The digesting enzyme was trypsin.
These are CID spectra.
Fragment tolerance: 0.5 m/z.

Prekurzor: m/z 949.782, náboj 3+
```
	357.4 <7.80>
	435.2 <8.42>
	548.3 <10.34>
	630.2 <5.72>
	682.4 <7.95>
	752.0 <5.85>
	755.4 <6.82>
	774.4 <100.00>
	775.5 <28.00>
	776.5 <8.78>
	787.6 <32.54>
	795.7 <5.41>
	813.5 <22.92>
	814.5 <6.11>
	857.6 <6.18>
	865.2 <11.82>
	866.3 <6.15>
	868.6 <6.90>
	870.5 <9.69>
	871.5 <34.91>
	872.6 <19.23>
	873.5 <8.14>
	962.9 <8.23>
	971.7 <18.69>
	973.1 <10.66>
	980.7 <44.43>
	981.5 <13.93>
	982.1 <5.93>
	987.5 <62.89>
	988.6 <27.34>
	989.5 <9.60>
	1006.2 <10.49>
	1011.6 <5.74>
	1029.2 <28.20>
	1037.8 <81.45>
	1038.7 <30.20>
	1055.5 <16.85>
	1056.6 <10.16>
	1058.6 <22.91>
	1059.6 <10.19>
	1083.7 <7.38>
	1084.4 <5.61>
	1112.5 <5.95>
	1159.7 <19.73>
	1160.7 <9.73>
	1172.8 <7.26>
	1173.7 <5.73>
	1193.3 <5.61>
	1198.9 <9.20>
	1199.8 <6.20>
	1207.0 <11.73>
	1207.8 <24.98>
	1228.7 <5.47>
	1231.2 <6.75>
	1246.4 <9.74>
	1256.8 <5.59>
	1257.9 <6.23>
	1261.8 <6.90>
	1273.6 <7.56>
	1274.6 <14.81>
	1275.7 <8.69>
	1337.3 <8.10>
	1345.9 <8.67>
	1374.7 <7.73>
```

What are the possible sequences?
SLRPDLMIEGDM(ox)QADTAVNPEIMER
Posterior probability: 0.98
Could also be: n/a

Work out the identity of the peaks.
y_3	435.2
y_4	548.3
b_6	682.4
b_13++	752.0
y_6	774.4
y_6 iso1	775.5
b_14++	787.6
b_7	813.5
b_7 iso1	814.5
y_15++	868.6
y_7-H2O	870.5
y_7-NH3	871.5
y_7-NH3 iso1	872.6
b_18++	980.7
y_8	987.5
y_8 iso1	988.6
b_19++	1037.8
b_9	1055.5
b_9 iso1	1056.6
y_9	1058.6
y_9 iso1	1059.6
y_19++	1083.7
b_10	1112.5
y_10	1159.7
y_10 iso1	1160.7
b_22++	1207.0
y_22++	1246.4
y_11	1274.6
y_11 iso1	1275.7
b_24++	1337.3
b_12	1374.7

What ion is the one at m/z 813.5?
m/z 813.5 is assigned as b_7, that is, the first 7 residues (SLRPDLM), charge 1+.